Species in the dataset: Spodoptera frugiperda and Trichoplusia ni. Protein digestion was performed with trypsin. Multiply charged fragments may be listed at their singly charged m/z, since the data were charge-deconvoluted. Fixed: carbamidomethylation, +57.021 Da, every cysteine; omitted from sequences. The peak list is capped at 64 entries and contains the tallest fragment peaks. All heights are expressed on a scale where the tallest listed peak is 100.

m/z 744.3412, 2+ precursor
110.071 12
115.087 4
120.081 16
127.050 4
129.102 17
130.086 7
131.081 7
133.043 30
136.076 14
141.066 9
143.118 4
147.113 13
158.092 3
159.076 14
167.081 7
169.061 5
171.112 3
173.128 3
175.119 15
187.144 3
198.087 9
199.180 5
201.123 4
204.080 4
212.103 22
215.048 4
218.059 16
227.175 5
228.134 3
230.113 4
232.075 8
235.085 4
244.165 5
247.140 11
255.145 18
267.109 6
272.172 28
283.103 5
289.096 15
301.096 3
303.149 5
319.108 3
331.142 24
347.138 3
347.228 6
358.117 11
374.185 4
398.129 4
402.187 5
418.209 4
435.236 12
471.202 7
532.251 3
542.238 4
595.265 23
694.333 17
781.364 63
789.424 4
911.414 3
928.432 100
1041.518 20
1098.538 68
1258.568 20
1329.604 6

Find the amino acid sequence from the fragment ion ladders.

With a charge of 2+, the precursor at m/z 744.3412 amounts to 1486.668 Da as a neutral molecule.

For the y series, read from the C-terminus and start from water plus a proton (19.018):
y1 175.119: +156.101 = R
y2 272.172: +97.053 = P
y3 435.236: +163.064 = Y
y4 595.265: +160.029 = C(+57.02)
y5 694.333: +99.068 = V
y6 781.364: +87.031 = S
y7 928.432: +147.068 = F
y8 1041.518: +113.086 = L/I
y9 1098.538: +57.020 = G
y10 1258.568: +160.030 = C(+57.02)
y11 1329.604: +71.036 = A
MH+ - last y ion: 158.07 = possibly A + S, or G + T

b ladder from the N-terminus, baseline proton = 1.007:
b2 159.076: +158.069 = possibly A + S, or G + T
b3 230.113: +71.037 = A

What the steps support is <gap 158.069>ACGLFSVCYPR; they leave the rest open. I and L are not distinguished.

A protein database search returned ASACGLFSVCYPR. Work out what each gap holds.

Gap 158.069 -> AS (158.069)
Total: 1486.670 Da calculated, 1486.668 Da from the precursor.

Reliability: near certain, 99%
Explained peaks: {"y1": 175.119, "y2": 272.172, "y3": 435.236, "y4": 595.265, "y5": 694.333, "y6": 781.364, "y7": 928.432, "y8": 1041.518, "y9": 1098.538, "y10": 1258.568, "y11": 1329.604, "b2": 159.076, "b3": 230.113, "y1-17": 158.092, "y2-17": 255.145, "y3-17": 418.209, "y7-17": 911.414, "b2-18": 141.066, "b3-18": 212.103, "b6-18": 542.238, "a2": 131.081, "internal GL-28": 143.118, "internal GL": 171.112, "internal AC-28": 204.080, "internal CG": 218.059, "internal AC": 232.075, "internal ACG": 289.096, "internal SAC-18": 301.096, "internal SAC": 319.108, "internal CGL": 331.142, "internal SVC": 347.138, "immonium F": 120.081, "immonium C(cam)": 133.043, "immonium Y": 136.076}